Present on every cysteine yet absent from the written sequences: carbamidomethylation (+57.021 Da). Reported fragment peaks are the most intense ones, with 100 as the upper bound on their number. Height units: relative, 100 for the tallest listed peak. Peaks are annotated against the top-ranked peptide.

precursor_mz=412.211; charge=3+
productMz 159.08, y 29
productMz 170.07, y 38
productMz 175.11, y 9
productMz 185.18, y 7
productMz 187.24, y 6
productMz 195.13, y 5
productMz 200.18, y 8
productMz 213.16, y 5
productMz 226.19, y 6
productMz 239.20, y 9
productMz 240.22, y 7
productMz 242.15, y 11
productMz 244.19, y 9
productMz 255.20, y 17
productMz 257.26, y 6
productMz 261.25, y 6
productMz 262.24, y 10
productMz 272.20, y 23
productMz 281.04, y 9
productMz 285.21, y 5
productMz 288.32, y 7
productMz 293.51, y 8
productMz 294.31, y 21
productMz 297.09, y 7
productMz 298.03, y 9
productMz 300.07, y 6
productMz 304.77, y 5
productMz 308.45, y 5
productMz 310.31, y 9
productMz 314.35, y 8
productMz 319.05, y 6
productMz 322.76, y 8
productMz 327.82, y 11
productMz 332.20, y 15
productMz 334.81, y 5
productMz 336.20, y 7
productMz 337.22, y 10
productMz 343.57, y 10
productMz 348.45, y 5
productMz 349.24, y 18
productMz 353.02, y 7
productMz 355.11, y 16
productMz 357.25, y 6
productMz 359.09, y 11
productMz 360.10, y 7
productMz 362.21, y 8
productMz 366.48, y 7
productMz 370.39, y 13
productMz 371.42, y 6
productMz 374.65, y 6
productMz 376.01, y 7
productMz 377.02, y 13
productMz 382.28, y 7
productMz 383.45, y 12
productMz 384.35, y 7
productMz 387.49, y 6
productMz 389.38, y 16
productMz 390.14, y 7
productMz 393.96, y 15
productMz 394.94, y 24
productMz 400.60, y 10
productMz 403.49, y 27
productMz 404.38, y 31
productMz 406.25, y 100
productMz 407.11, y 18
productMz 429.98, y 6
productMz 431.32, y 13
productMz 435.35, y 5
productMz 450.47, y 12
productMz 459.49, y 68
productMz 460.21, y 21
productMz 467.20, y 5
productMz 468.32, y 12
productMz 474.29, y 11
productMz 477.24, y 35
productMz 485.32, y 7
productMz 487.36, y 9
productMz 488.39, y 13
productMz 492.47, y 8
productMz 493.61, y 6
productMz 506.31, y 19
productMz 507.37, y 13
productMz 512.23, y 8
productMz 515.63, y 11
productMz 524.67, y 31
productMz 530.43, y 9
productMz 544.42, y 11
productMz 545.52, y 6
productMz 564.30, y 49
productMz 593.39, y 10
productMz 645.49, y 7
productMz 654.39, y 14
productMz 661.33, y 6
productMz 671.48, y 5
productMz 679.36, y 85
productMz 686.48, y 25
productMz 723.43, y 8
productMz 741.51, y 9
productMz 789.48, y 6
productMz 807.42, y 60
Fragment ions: y1 175.11; y2 262.24; y3 349.24; y4 406.25; y5 477.24; y5²⁺ 239.20; y6 564.30; y7 679.36; y8 807.42; y8²⁺ 404.38; y9²⁺ 468.32; y10²⁺ 524.67; b5 671.48; b5²⁺ 336.20; b9²⁺ 487.36; y2-H2O 244.19; y3-NH3 332.20; a2 272.20; imm. W 159.08; y4 13C 407.11
Possible sequences:
  WLQKDSAGSSR, firm, 99%
Mods: none | Calculated mass: 1233.6102 Da | Explained intensity: 40% | Cleavages seen: 10 of 10 | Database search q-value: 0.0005

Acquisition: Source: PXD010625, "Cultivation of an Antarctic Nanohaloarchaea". The sample: run type: fraction series; organism: Candidatus Nanohaloarchaeum antarcticus with Halorubrum lacusprofundi (enrichment co-culture); material: cells (whole cell protein extract); extract: SDS-PAGE gel slice, in-gel trypsin digest; fraction: gel slice 175-315 kDa. Protein digestion was performed with trypsin. Recorded on Orbitrap Fusion Lumos. Fragments were measured at unit resolution, so match them within 0.5 m/z.